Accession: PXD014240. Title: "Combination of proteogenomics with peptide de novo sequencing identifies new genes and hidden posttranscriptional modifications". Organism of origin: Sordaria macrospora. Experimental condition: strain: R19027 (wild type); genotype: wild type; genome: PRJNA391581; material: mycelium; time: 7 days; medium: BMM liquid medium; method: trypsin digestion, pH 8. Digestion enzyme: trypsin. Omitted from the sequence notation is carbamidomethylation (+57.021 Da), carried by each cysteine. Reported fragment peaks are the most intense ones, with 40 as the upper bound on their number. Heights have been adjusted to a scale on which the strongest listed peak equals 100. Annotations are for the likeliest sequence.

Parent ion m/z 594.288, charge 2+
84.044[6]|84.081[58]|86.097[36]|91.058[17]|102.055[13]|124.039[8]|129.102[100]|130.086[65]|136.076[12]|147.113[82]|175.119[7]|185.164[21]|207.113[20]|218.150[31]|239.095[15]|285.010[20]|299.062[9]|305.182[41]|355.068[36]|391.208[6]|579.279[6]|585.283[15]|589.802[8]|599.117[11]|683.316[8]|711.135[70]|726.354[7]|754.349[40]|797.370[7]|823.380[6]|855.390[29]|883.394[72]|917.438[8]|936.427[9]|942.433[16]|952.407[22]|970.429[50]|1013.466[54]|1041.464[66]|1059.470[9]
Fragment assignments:
129.102: y_1-18
147.113: y_1
883.394: b_7
1041.464: b_9
130.086: y_1-17
84.081: imm K-17
1013.466: a_9
970.429: b_8
305.182: y_3
754.349: b_6
218.150: y_2
952.407: b_8-18
207.113: a_2
942.433: a_8
585.283: parent-18^2+
102.055: imm E
136.076: imm Y
683.316: b_5
797.370: y_7
726.354: a_6
84.044: imm E-18
391.208: b_3
Plausible peptides:
1. SFREYAESAK (very high, 99%)
Mods: none | Monoisotopic mass: 1186.5619 Da | Share of listed intensity explained: 71% | Organism: Sordaria macrospora | Measured neutral mass: 1186.561 Da | Order not fixed by the main ion series: S1-R3, E4-Y5